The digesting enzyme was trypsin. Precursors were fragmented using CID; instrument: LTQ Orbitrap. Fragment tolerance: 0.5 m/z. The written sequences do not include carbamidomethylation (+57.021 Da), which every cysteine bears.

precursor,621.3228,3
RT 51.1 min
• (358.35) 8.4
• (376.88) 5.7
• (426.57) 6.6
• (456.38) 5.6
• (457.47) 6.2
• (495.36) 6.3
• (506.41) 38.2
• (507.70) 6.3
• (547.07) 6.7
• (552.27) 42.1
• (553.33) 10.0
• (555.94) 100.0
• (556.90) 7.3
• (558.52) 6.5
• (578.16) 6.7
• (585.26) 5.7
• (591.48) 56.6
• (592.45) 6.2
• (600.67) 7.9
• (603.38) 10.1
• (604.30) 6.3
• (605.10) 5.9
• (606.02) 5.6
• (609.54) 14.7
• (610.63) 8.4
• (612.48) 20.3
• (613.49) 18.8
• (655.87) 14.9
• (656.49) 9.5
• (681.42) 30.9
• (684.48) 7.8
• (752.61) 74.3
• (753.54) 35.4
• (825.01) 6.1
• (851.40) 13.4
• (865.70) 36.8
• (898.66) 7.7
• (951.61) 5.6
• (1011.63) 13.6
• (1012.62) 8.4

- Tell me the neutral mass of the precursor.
  1860.947 Da, found by subtracting 1.00728 from the m/z and multiplying the difference by 3.

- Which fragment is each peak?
  358.35 is y4 | 495.36 is y5 | 552.27 is y6 | 681.42 is y7 | 752.61 is y8 | 851.40 is y9 | 426.57 is y9++ | 457.47 is b4 | 585.26 is b5 | 898.66 is b8 | 1011.63 is b9 | 506.41 is b9++ | 555.94 is b10++ | 591.48 is b11++ | 655.87 is b12++ | 684.48 is b13++ | 865.70 is b17++ | 553.33 is y6 iso1 | 753.54 is y8 iso1 | 1012.62 is b9 iso1

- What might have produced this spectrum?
  1. LTLEQGQQLVAEGHPGAN [99%]

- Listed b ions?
  b4, b5, b8, b9, b10, b11, b12, b13 and b17.